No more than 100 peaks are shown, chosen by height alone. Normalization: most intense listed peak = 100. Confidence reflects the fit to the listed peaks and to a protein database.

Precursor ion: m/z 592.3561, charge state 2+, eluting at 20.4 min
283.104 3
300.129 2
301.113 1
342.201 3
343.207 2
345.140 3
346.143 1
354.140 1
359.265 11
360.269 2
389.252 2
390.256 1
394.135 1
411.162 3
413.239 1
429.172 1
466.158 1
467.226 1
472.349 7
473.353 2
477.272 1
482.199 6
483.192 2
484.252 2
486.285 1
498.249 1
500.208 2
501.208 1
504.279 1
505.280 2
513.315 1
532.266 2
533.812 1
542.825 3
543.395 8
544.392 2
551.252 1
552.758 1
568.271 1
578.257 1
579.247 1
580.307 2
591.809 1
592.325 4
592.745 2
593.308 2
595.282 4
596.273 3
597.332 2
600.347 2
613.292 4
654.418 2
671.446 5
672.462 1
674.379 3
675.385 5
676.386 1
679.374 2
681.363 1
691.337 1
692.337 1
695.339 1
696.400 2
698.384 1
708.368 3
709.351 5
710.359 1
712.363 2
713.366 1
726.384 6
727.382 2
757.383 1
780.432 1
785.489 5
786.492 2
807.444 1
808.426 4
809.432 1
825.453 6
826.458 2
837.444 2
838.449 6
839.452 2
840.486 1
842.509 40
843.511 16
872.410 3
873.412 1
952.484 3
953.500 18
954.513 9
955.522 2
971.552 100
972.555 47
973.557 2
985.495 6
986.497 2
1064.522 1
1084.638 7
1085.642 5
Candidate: VIEGNQALLVK [99%]
PTMs: none; Monoisotopic mass: 1182.6972 Da; Cleavages seen: 8 of 10; Species: Myxococcus xanthus; Stretches of unproven order: L9-K11
Peak annotations:
* 359.27 = y3
* 472.35 = y4
* 543.40 = y5
* 671.45 = y6
* 785.49 = y7
* 842.51 = y8
* 971.55 = y9
* 486.29 = y9²⁺
* 1084.64 = y10
* 542.83 = y10²⁺
* 342.20 = b3
* 712.36 = b7
* 825.45 = b8
* 654.42 = y6-NH3
* 477.27 = y9-H2O²⁺
* 533.81 = y10-H2O²⁺
* 695.34 = b7-NH3
* 807.44 = b8-H2O
* 808.43 = b8-NH3
* 283.10 = EGN-H2O internal
* 300.13 = GNQ internal
* 301.11 = EGN internal
* 429.17 = EGNQ internal
* 360.27 = y3 iso1
* 473.35 = y4 iso1
* 713.37 = b7 iso1
* 786.49 = y7 iso1
* 809.43 = b8-NH3 iso1
* 826.46 = b8 iso1
* 843.51 = y8 iso1
* 972.56 = y9 iso1
* 973.56 = y9 iso2
* 1085.64 = y10 iso1
Likely also present: TQDYGLDITR (2+), giving b3 345.14, y3 389.25, y4 504.28, y6 674.38, y7 837.44

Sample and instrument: The sample material stems from Myxococcus xanthus DK 1622. Sample conditions: strain: DK1622 background; material: cells. Digestion was done with trypsin. MS2 spectra: HCD, acquired on Orbitrap Exploris 480.